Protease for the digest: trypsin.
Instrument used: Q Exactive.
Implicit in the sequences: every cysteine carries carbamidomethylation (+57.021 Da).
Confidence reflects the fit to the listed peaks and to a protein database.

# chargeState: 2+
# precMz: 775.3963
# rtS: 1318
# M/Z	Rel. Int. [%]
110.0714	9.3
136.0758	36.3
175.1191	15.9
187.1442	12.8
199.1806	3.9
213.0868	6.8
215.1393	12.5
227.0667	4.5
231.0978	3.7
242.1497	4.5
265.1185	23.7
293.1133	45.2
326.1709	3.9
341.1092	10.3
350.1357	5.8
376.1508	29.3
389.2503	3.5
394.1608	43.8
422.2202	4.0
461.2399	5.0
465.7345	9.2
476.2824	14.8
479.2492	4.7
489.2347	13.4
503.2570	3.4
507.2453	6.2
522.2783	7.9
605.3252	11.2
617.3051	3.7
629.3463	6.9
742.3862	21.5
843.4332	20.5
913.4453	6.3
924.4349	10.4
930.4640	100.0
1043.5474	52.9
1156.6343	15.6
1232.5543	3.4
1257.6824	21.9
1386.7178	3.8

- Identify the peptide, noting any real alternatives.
  #1 YETLISTHESTIR	high

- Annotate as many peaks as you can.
  175.1191: y1, 389.2503: y3, 476.2824: y4, 605.3252: y5, 742.3862: y6, 843.4332: y7, 422.2202: y7++, 930.4640: y8, 465.7345: y8++, 1043.5474: y9, 522.2783: y9++, 1156.6343: y10, 1257.6824: y11, 629.3463: y11++, 1386.7178: y12, 293.1133: b2, 394.1608: b3, 507.2453: b4, 913.4453: y8-NH3, 376.1508: b3-H2O, 489.2347: b4-H2O, 265.1185: a2, 479.2492: a4, 187.1442: int. TL-CO, 213.0868: int. ET-H2O, 215.1393: int. TL, 231.0978: int. ET, 110.0714: imm H, 136.0758: imm Y

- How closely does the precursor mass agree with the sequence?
  The calculated m/z comes out at 775.3965, for an error of -0.2 ppm.

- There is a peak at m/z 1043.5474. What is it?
  m/z 1043.5474: y9, the last 9 residues (ISTHESTIR), charge 1+.

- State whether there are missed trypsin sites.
  The peptide contains none.

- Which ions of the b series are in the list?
  b2, b3 and b4.